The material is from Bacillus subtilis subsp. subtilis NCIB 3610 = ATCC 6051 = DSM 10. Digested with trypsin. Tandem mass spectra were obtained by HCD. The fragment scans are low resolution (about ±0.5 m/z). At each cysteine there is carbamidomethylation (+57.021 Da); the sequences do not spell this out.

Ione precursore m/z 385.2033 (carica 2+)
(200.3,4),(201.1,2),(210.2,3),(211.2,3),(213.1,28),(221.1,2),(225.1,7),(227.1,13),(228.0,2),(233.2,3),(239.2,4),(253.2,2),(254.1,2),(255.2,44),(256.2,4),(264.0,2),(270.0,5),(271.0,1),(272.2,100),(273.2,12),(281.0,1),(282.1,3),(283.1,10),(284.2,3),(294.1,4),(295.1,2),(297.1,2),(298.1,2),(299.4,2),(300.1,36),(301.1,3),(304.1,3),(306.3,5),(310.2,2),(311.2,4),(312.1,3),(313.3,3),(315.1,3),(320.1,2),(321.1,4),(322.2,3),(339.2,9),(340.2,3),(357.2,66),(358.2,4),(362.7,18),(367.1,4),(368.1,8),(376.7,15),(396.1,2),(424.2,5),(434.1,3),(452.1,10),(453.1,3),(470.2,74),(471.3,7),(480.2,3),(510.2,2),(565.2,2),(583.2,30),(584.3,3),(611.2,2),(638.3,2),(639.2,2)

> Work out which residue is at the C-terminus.
Histidine, written H.

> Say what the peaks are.
y2 +GH (213.1); y4 +GS (357.2); y5 +L (470.2); y6 +I (583.2); y4-18 (339.2); a2 (272.2); y3 or b2 (300.1); y5-18 or b4-18 (452.1); y4 13C (358.2); y5 13C (471.3); y6 13C (584.3)

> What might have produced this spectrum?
{"WILGSGH": "confident, 99%"}

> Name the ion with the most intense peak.
Ion: a2. m/z: 272.2. Corresponds to the first 2 residues (WI), charge 1+, minus CO.

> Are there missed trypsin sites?
Zero.

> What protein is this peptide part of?
Putative exported peptide YydF (yydF, Q45596), residues 43 to 49.